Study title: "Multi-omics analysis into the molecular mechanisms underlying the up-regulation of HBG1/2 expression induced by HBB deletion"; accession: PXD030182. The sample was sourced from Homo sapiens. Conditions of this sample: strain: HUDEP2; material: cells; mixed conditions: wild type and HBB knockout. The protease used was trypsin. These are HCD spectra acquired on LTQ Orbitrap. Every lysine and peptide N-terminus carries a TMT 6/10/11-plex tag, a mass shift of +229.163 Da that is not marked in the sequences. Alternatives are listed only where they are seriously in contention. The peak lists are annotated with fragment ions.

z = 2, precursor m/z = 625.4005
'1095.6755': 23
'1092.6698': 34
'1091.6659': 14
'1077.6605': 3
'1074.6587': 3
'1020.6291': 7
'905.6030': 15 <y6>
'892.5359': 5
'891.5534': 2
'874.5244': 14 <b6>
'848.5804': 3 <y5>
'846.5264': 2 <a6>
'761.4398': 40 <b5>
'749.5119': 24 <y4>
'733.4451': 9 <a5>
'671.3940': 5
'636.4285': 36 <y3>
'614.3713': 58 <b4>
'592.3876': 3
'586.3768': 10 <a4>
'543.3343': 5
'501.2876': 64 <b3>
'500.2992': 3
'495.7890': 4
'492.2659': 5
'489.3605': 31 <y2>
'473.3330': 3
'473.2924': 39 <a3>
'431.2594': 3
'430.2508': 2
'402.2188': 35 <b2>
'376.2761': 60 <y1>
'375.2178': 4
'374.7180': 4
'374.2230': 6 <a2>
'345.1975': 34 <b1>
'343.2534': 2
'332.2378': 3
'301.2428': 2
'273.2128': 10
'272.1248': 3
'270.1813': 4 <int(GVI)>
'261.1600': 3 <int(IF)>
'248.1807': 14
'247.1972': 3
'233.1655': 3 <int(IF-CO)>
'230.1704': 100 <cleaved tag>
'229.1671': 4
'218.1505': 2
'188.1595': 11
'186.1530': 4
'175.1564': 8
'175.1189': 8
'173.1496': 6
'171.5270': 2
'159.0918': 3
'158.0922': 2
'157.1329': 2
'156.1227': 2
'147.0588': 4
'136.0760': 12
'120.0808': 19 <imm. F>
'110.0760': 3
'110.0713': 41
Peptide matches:
#1 DGVIFLK [60%]
#2 DGVLFLK [40%]
Measured neutral mass: 1248.786 Da